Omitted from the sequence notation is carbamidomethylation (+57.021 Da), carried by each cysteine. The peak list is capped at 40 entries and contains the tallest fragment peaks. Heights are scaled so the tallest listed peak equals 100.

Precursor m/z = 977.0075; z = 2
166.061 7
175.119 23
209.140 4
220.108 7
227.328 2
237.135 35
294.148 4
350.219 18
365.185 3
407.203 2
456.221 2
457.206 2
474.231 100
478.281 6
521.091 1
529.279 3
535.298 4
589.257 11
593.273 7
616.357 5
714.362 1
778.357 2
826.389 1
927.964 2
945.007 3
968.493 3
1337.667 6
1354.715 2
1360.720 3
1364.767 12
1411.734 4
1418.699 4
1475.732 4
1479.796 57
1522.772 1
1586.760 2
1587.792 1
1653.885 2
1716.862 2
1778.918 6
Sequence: VHIQGPLTLTDANPMAM(ox)K 85%
Theoretical neutral mass: 1951.9860 Da
Bonds covered: 8 of 17
Species: Myxococcus xanthus
Precursor neutral mass: 1952.000 Da
Order not fixed by the main ion series: V1-H2, P6-D11, A12-N13, P14-M15, M17-K18
Annotated peaks:
a2: 209.140
b2: 237.135
y2: 294.148
b3: 350.219
y3: 365.185
b4: 478.281
y5-CH4SO: 529.279
b5: 535.298
y5: 593.273
y7-CH4SO: 714.362
y7: 778.357
p-CH4SO++: 945.007
p-NH3++: 968.493
b13: 1360.720
y13: 1418.699
y14: 1475.732
y15-NH3: 1586.760
y16: 1716.862

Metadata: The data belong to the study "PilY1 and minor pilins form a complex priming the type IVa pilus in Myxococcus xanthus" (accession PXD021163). Origin (species): Myxococcus xanthus DK 1622. Sample conditions: strain: DK1622 derivative. Proteolytic enzyme: trypsin. Measured on Q Exactive.